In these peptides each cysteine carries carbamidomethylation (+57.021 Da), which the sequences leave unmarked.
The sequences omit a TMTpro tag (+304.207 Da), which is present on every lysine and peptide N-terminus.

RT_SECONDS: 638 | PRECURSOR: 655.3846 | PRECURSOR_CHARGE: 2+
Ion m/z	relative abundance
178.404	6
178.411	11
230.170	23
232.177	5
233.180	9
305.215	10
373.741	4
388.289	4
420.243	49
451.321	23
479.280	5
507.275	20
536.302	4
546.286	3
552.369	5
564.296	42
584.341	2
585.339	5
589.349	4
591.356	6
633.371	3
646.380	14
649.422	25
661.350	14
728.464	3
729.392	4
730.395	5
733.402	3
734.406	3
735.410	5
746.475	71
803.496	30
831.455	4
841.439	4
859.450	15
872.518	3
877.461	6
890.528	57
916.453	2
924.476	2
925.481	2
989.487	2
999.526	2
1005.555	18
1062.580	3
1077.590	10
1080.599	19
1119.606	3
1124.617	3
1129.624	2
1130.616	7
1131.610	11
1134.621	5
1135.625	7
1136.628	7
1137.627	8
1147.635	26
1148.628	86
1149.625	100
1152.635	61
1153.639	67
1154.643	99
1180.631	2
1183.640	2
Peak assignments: 451.321 [y1+], 552.369 [y2+], 649.422 [y3+], 746.475 [y4+], 373.741 [y4++], 803.496 [y5+], 890.528 [y6+], 420.243 [b1+], 507.275 [b2+], 564.296 [b3+], 661.350 [b4+], 859.450 [b6+], 728.464 [y4-H2O+], 872.518 [y6-H2O+], 546.286 [b3-H2O+], 841.439 [b6-H2O+], 479.280 [a2+], 536.302 [a3+], 831.455 [a6+], 646.380 [precursor-H2O++], 305.215 [tag ion]
Sequences that fit:
1) DSGPPTK, 99%
Modifications: only the fixed ones
Calculated mass: 1308.7535 Da
Error: +0.9 ppm
Explained intensity: 38%
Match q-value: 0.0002
Protein: Nuclear ubiquitous casein and cyclin-dependent kinase substrate 1 (NUCKS1, Q9H1E3)
Location: 29-35
Species: Homo sapiens
Residues the ladder does not order: none

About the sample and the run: The analysed material came from Homo sapiens. Conditions of this sample: strain: HCT116; material: cell lysate; extract: soluble fraction after 48-58 °C heat gradient; multiplexed treatments: water control, O-acetyl-ADP-ribose, ADP-ribose, nicotinamide, NAD, AMP (1 mM each). Digestion protease: trypsin. Mass spectrometer Orbitrap Fusion Lumos, fragmentation HCD.